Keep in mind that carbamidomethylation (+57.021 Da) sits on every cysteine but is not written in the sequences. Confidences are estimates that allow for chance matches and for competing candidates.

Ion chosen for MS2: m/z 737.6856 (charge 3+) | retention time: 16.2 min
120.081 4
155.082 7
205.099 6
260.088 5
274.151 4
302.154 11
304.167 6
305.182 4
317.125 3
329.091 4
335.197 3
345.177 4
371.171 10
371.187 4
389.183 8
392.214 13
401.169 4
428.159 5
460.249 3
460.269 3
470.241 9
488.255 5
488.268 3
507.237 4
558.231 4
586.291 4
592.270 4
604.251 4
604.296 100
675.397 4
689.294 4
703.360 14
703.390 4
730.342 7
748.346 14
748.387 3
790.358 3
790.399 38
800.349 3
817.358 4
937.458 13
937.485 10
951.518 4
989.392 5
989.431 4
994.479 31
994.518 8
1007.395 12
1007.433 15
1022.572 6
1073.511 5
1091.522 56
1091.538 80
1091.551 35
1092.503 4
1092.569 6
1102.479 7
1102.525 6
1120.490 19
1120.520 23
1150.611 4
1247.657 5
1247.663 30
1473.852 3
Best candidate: GFVQCGVSDGLPGFSVPDSTGK
P(correct): 0.99
Alternatives: none
Modified residues: only the fixed ones; Calculated monoisotopic mass: 2210.0314 Da; Precursor mass error: +1.6 ppm; Intensity explained: 58%; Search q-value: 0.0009
Assignments:
| m/z | ion |
|---|---|
| 120.081 | Imm-F |
| 155.082 | internal PG |
| 205.099 | b2 |
| 260.088 | internal SDG |
| 304.167 | b3 |
| 305.182 | y3 |
| 317.125 | internal CGV |
| 389.183 | internal PGFS |
| 392.214 | y4 |
| 401.169 | internal PDST |
| 488.255 | internal PGFSV |
| 507.237 | y5 |
| 586.291 | y6-H2O |
| 604.296 | y6 |
| 703.360 | y7 |
| 730.342 | b7-H2O |
| 748.346 | b7 |
| 790.399 | y8 |
| 817.358 | b8-H2O |
| 937.458 | y9 |
| 989.431 | b10-H2O |
| 994.479 | y10 |
| 1007.433 | b10 |
| 1073.511 | y11-H2O |
| 1091.538 | y11 |
| 1102.479 | b11-H2O |
| 1120.520 | b11 |

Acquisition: The sample analysed here came from Pseudomonas syringae. Culture supernatants concentrated (3 kDa), acetone precipitated, solubilized in urea/thiourea/CHAPS, trypsin digested; micro-LC C18, TripleTOF 5600+, DDA and DIA (SWATH) label-free. The protein sample was treated with trypsin for digestion. The mass spectrometer was TripleTOF 5600.